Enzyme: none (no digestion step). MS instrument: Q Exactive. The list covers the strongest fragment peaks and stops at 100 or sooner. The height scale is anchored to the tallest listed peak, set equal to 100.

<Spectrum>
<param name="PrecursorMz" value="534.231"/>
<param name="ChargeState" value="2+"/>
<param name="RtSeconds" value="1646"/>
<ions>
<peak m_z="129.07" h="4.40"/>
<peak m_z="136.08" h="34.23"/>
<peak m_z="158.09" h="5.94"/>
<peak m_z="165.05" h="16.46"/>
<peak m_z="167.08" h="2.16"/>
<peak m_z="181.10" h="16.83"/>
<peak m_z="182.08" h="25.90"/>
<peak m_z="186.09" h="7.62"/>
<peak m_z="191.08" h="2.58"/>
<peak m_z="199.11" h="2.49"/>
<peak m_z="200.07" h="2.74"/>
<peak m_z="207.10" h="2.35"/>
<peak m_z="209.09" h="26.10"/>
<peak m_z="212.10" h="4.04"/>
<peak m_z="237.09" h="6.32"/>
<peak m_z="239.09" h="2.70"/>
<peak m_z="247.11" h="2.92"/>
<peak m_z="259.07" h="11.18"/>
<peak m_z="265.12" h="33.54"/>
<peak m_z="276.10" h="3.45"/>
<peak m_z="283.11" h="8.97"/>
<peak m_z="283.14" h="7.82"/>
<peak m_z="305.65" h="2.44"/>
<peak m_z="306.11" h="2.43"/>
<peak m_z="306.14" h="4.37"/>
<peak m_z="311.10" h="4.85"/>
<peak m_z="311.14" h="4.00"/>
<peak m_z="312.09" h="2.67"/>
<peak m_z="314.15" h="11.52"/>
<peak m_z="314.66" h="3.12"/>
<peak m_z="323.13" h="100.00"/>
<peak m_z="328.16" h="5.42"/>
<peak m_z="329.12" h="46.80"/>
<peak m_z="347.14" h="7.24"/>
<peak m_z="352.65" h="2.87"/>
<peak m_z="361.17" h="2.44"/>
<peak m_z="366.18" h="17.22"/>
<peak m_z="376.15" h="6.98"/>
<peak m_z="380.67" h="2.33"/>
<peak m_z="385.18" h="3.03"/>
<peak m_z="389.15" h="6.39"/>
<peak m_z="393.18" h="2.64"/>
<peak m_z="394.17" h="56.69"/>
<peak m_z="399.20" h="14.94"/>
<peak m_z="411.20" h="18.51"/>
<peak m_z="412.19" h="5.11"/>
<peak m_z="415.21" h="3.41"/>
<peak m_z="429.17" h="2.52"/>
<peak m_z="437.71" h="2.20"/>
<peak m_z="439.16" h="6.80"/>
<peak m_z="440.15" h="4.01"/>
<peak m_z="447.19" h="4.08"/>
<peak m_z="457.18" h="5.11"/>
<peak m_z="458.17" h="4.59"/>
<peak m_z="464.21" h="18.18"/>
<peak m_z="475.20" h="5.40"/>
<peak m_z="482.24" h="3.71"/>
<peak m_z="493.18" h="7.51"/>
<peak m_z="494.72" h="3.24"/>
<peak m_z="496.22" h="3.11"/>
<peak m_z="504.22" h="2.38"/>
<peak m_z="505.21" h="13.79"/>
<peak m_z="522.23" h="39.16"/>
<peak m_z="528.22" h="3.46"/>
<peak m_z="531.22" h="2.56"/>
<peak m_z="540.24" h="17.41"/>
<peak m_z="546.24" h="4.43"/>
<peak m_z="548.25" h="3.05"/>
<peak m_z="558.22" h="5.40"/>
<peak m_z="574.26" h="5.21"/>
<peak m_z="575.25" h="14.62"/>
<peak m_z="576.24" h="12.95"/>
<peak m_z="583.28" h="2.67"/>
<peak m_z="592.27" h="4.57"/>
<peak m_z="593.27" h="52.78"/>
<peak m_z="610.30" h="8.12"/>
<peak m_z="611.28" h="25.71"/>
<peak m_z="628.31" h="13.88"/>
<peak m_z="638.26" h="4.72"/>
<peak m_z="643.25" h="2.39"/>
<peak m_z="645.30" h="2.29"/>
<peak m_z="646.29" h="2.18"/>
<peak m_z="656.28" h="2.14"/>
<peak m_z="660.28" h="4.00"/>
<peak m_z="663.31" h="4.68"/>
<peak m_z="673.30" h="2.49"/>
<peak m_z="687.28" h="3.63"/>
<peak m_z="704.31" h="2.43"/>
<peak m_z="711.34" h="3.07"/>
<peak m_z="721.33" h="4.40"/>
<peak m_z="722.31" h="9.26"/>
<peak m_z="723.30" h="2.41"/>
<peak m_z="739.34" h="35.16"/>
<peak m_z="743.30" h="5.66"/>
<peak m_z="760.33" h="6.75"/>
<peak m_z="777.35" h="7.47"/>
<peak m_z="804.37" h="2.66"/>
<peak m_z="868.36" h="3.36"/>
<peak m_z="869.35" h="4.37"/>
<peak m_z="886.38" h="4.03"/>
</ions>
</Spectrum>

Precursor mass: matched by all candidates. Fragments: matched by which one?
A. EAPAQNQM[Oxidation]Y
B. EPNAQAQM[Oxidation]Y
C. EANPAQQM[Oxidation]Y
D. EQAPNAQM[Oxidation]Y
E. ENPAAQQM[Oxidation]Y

Which one? B, EPNAQAQM[Oxidation]Y.

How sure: confident
Annotation:
- 323.13: b3-H2O
- 394.17: b4-H2O
- 593.27: b6-H2O
- 329.12: y2
- 522.23: b5-H2O
- 739.34: b7
- 136.08: imm(Y)
- 265.12: y2-CH4SO
- 209.09: b2-H2O
- 182.08: y1
- 611.28: b6
- 411.20: internal-PNAQ
- 464.21: y4-CH4SO
- 540.24: b5
- 399.20: internal-AQAQ
- 314.15: internal-NAQ
- 722.31: b7-NH3
- 610.30: internal-PNAQAQ
- 283.14: internal-PNA
- 186.09: internal-NA
- 777.35: y7-CH4SO
- 158.09: internal-NA-CO
- 328.16: internal-QAQ
- 475.20: internal-QAQM[Oxidation]
- 412.19: b4
- 457.18: y3
- 311.10: y2-H2O
- 663.31: y6-CH4SO
- 592.27: y5-CH4SO
- 721.33: b7-H2O
- 869.35: b8-NH3
- 212.10: internal-PN
- 886.38: b8
- 440.15: y3-NH3
- 482.24: internal-PNAQA
- 528.22: y4
- 276.10: internal-QM[Oxidation]
- 868.36: b8-H2O
- 711.34: a7
- 385.18: internal-NAQA
- 583.28: a6
- 393.18: y3-CH4SO
- 199.11: a2
- 656.28: y5